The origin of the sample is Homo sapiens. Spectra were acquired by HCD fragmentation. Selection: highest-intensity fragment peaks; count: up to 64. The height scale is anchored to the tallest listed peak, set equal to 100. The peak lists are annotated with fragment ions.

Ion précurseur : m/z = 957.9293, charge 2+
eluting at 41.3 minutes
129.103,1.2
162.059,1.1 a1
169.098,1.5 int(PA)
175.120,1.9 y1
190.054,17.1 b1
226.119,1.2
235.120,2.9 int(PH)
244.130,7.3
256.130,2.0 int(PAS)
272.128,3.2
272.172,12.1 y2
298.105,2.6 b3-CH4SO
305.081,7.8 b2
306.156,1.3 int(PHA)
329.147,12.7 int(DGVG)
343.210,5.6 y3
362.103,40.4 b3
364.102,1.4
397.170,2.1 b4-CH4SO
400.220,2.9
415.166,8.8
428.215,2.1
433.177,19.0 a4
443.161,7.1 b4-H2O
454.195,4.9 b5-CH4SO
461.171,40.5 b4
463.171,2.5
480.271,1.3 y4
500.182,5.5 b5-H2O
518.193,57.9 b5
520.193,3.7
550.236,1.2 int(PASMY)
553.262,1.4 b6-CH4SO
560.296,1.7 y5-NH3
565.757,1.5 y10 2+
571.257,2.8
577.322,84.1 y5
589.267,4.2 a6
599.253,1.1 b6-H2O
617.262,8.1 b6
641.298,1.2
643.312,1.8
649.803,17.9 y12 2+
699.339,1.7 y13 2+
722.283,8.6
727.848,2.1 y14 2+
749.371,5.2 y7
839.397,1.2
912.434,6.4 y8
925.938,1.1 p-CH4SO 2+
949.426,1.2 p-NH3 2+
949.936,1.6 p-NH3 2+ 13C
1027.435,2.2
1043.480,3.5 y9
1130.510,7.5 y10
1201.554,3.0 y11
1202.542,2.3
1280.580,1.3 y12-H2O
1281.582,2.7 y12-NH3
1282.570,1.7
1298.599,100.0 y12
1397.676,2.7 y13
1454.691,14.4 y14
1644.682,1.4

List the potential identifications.
(+42.01)-M(+15.99)DGVGVPASMYGDPHAPR [very high]

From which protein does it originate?
Homeobox protein Meis2 (MEIS2, O14770), residues 14 to 31.

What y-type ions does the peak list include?
y1, y2, y3, y4, y5, y7, y8, y9, y10, y11, y12, y13 and y14.

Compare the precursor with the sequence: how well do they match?
That is an error of +2.1 ppm, since the calculated m/z is 957.9273.

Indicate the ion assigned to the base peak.
Peak m/z 1298.599 -> y12: the last 12 residues (PASMYGDPHAPR), charge 1+.